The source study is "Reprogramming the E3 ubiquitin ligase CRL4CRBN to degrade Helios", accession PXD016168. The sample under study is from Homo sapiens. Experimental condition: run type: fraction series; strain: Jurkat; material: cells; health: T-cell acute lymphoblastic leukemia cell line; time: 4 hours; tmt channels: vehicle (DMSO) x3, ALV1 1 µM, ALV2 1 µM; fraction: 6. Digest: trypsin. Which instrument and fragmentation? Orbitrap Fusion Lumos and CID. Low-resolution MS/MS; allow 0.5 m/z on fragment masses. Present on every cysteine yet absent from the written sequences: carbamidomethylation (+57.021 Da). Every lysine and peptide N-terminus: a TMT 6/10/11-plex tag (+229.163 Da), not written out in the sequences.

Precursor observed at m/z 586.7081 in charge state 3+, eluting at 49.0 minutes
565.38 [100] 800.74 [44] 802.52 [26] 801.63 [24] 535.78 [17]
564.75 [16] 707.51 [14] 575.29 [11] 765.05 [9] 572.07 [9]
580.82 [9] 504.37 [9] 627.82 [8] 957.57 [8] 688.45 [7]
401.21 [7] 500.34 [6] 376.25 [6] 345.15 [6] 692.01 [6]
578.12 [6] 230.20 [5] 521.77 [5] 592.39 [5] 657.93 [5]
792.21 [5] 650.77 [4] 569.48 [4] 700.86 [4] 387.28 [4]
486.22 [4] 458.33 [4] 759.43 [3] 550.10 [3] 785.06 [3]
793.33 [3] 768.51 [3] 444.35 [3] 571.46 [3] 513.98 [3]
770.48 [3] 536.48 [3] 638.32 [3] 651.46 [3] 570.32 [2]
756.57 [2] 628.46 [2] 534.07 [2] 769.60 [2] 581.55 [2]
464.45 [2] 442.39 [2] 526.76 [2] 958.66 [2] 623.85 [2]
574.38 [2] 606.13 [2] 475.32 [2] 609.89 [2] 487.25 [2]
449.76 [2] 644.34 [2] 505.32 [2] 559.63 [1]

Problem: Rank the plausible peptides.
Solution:
1. DVKPTALAQK (prob. 99%)

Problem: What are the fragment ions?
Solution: 345.15 -> b1, 376.25 -> y1, 401.21 -> b3++, 444.35 -> b2, 500.34 -> b5++, 504.37 -> y2, 505.32 -> y2 13C, 535.78 -> b6++, 575.29 -> y3, 580.82 -> prec-H2O+++, 592.39 -> b7++, 627.82 -> b8++, 657.93 -> y8++, 688.45 -> y4, 692.01 -> b9++, 707.51 -> y9++, 759.43 -> y5, 957.57 -> y7, 958.66 -> y7 13C

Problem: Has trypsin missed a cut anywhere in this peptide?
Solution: No, none.

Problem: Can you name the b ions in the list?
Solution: b1, b2, b3, b5, b6, b7, b8 and b9.

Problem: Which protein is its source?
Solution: Sacsin (SACS, Q9NZJ4), residues 4499 to 4508.

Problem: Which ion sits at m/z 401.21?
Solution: m/z 401.21 is b3++: the first 3 residues (DVK), charge 2+.